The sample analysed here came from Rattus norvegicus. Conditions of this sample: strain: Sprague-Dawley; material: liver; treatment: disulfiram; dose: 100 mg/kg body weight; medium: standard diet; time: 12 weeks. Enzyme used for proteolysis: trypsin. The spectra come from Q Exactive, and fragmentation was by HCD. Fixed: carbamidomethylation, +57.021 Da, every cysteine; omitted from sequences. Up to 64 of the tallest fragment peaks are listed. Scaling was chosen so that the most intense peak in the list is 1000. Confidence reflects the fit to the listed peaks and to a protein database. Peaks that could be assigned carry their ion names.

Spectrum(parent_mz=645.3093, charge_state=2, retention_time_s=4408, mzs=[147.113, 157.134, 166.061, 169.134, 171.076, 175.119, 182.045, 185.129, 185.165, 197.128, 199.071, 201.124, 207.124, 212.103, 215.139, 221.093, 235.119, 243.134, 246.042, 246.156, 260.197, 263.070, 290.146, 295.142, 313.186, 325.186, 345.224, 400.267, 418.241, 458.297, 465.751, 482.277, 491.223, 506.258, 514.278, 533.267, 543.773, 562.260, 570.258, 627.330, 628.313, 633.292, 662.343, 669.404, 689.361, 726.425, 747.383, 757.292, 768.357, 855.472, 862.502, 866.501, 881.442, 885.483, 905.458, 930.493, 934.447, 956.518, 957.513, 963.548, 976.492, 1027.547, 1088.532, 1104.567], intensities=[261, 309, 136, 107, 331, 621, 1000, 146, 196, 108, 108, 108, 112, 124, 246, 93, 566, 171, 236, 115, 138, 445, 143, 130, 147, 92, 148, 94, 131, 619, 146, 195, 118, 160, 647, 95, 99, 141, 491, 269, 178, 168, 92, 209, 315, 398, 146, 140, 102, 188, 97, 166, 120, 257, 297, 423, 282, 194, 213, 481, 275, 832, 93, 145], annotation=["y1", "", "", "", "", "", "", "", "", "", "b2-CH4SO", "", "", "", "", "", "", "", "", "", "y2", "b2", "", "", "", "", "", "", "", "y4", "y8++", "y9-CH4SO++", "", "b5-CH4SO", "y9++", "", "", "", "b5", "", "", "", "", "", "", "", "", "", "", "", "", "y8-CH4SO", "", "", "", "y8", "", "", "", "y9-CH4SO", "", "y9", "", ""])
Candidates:
1. DM[+15.9949]PPLM[+15.9949]DPTLK [near certain]
Molecular formula: C55H92N12O19S2
Precursor error: -0.2 ppm
Explained intensity: 33%
Bond coverage: 6 of 10
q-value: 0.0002
Protein match: glutathione transferase (Gstt3, A0A8I6GKZ0)
Protein positions: 276-286
Species: Rattus norvegicus